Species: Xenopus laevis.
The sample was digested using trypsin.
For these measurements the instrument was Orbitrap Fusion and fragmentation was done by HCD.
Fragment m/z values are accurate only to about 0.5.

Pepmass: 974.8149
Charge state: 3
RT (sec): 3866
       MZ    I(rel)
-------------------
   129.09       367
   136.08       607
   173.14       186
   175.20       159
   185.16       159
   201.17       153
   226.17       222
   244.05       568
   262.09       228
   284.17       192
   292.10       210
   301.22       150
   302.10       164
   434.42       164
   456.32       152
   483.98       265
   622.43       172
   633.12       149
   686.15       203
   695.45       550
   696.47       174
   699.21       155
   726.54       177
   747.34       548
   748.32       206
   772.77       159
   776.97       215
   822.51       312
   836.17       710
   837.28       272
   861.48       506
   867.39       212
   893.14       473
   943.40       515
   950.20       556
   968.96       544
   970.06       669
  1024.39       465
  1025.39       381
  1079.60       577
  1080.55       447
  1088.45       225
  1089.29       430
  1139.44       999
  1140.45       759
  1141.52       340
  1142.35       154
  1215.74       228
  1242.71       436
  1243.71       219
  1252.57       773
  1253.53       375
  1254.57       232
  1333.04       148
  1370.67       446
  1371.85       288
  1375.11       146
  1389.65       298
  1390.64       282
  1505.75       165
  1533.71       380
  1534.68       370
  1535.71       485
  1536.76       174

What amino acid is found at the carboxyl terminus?
R, that is, arginine.

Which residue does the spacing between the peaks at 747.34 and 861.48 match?
The residue matching the gap of 114.14 is asparagine (N), residue mass 114.04.

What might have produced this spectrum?
LVSRPQWVLYQYHIDYNPQMESR [0.99]

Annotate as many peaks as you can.
immonium Y (136.08) | y(1) (175.20) | a(2) (185.16) | y(2) (262.09) | b(7) 2+ (434.42) | b(4) (456.32) | b(8) 2+ (483.98) | b(11) 2+ or y(16) 3+ (686.15) | y(11) 2+ (695.45) | y(6) (747.34) | y(6) 13C (748.32) | y(12) 2+ (776.97) | b(13) 2+ (836.17) | y(7) (861.48) | b(7) (867.39) | b(15) 2+ (950.20) | prec-H2O 3+ (968.96) | y(8) (1024.39) | y(8) 13C (1025.39) | b(9) (1079.60) | b(9) 13C (1080.55) | b(17) 2+ (1088.45) | y(9) (1139.44) | y(9) 13C (1140.45) | b(10) (1242.71) | b(10) 13C (1243.71) | y(10) (1252.57) | y(10) 13C (1253.53) | b(11) (1370.67) | b(11) 13C (1371.85) | b(22) 2+ (1375.11) | y(11) (1389.65) | y(11) 13C (1390.64) | b(12) (1533.71) | b(12) 13C (1534.68)

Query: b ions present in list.
b4, b7, b8, b9, b10, b11, b12, b13, b15, b17 and b22.

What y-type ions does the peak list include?
y1, y2, y6, y7, y8, y9, y10, y11 and y12.